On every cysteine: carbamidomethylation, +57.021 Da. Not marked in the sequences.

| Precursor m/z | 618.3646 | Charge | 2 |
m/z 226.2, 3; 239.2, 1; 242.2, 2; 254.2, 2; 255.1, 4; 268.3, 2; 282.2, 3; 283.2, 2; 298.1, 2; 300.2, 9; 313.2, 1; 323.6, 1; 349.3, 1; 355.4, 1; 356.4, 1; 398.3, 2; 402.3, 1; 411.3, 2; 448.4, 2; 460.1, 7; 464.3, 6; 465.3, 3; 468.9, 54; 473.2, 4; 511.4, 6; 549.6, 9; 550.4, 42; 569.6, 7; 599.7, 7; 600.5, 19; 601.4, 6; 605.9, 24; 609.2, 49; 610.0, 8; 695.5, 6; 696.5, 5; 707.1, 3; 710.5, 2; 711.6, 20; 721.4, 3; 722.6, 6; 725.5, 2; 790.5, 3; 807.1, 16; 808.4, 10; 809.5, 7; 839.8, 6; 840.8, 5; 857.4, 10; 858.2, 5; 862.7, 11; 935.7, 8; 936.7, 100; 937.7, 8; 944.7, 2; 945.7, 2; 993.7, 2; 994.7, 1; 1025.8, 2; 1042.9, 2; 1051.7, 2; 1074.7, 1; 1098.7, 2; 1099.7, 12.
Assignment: K[+8.0142]YPQSLINVR[+10.0083], almost certain, 99%
Theoretical neutral mass: 1234.7153 Da
Bonds covered: 6 of 9
Taxon: Staphylococcus aureus
Precursor neutral mass: 1234.715 Da
Matched peaks:
m/z 226.2, 3 n/a; 239.2, 1 n/a; 242.2, 2 n/a; 254.2, 2 n/a; 255.1, 4 n/a; 268.3, 2 n/a; 282.2, 3 b2-18; 283.2, 2 n/a; 298.1, 2 n/a; 300.2, 9 b2; 313.2, 1 n/a; 323.6, 1 n/a; 349.3, 1 n/a; 355.4, 1 n/a; 356.4, 1 n/a; 398.3, 2 y3; 402.3, 1 n/a; 411.3, 2 n/a; 448.4, 2 n/a; 460.1, 7 n/a; 464.3, 6 n/a; 465.3, 3 n/a; 468.9, 54 y8^2; 473.2, 4 n/a; 511.4, 6 y4; 549.6, 9 n/a; 550.4, 42 y9^2; 569.6, 7 n/a; 599.7, 7 n/a; 600.5, 19 n/a; 601.4, 6 n/a; 605.9, 24 n/a; 609.2, 49 precursor-18^2; 610.0, 8 n/a; 695.5, 6 n/a; 696.5, 5 n/a; 707.1, 3 n/a; 710.5, 2 n/a; 711.6, 20 y6; 721.4, 3 n/a; 722.6, 6 n/a; 725.5, 2 b6; 790.5, 3 n/a; 807.1, 16 n/a; 808.4, 10 n/a; 809.5, 7 n/a; 839.8, 6 n/a; 840.8, 5 n/a; 857.4, 10 n/a; 858.2, 5 n/a; 862.7, 11 n/a; 935.7, 8 b8-17; 936.7, 100 y8; 937.7, 8 y8+i; 944.7, 2 n/a; 945.7, 2 n/a; 993.7, 2 n/a; 994.7, 1 n/a; 1025.8, 2 n/a; 1042.9, 2 n/a; 1051.7, 2 b9; 1074.7, 1 n/a; 1098.7, 2 n/a; 1099.7, 12 y9.

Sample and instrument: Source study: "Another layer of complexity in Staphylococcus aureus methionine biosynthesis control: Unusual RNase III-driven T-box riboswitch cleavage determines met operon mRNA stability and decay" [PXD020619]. The material is from Staphylococcus aureus subsp. aureus str. Newman. Experimental condition: strain: Newman; material: cells; medium: chemically defined medium without methionine; treatment: methionine addition after methionine deprivation; dose: 10 mM methionine. The peptides result from digestion with trypsin. Expect fragment mass errors of up to 0.5 m/z.